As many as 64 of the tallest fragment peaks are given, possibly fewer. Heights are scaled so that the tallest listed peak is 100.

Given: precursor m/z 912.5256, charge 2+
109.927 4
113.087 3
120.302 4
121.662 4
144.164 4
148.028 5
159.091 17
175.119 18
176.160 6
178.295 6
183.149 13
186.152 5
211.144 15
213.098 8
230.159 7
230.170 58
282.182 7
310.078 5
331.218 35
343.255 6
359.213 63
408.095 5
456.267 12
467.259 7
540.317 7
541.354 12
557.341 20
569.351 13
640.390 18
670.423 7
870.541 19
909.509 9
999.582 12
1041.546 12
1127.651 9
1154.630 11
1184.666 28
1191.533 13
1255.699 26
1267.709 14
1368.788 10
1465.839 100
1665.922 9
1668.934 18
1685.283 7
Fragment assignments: 175.119 y1; 183.149 internal PL-CO; 211.144 internal PL; 230.170 whole tag; 282.182 internal PLA; 331.218 a1; 359.213 b1; 456.267 b2; 467.259 internal PLAGQ; 540.317 y5-NH3; 541.354 a3; 557.341 y5; 569.351 b3; 640.390 b4; 670.423 y6; 870.541 y8; 999.582 y9; 1041.546 b8; 1127.651 y10; 1154.630 b9; 1184.666 y11; 1255.699 y12; 1267.709 b10; 1368.788 y13; 1465.839 y14
Best candidate: [TMT6plex]-EPLAGQESLLPLATR [almost certain]
Mods: a TMT 6/10/11-plex tag on the N-terminus
Elemental formula: C78[13C]4H139N20[15N]O25
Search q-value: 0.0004
Order not fixed by the main ion series: P11-T14

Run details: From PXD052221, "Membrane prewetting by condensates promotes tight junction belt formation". The sample was sourced from Canis lupus familiaris. Experimental condition: strain: MDCK-II. The proteins underwent trypsin digestion. Instrument = Orbitrap Fusion Lumos.